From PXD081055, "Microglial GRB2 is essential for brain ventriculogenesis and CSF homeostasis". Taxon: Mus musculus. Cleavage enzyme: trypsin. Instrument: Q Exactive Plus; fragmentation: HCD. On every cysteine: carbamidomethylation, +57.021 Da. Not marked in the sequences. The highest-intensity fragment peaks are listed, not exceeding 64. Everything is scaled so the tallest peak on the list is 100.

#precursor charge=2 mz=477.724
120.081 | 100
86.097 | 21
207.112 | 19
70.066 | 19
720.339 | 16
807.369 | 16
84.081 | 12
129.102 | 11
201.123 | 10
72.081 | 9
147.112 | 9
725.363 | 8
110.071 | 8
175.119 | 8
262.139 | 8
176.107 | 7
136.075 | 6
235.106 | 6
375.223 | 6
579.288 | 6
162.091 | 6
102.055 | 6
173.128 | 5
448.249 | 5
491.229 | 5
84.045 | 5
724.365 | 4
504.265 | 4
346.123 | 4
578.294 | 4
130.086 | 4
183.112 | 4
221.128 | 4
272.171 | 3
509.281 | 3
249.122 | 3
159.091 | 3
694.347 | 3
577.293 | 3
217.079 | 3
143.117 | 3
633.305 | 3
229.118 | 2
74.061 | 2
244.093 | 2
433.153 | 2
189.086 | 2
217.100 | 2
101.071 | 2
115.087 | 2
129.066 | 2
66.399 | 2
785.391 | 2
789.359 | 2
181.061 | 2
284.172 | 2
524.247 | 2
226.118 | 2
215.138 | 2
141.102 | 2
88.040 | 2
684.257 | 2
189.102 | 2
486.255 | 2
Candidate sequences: {"FSSEELDK": 0.99}
Mods: none; Elemental formula: C41H63N9O17; Share of listed intensity explained: 62%; Species: Mus musculus; Observed mass: 953.433 Da; Stretches of unproven order: none
Annotated peaks: 120.081 (imm F); 86.097 (imm L/I); 207.112 (a2); 720.339 (y6); 807.369 (y7); 84.081 (imm K-NH3); 129.102 (y1-H2O); 201.123 (internal-LD-CO); 147.112 (y1); 262.139 (y2); 235.106 (b2); 375.223 (y3); 102.055 (imm E); 84.045 (imm E-H2O); 504.265 (y4); 346.123 (internal-SEE); 130.086 (y1-NH3); 633.305 (y5); 229.118 (internal-LD); 433.153 (internal-SSEE); 789.359 (y7-H2O); 88.040 (imm D); 486.255 (y4-H2O)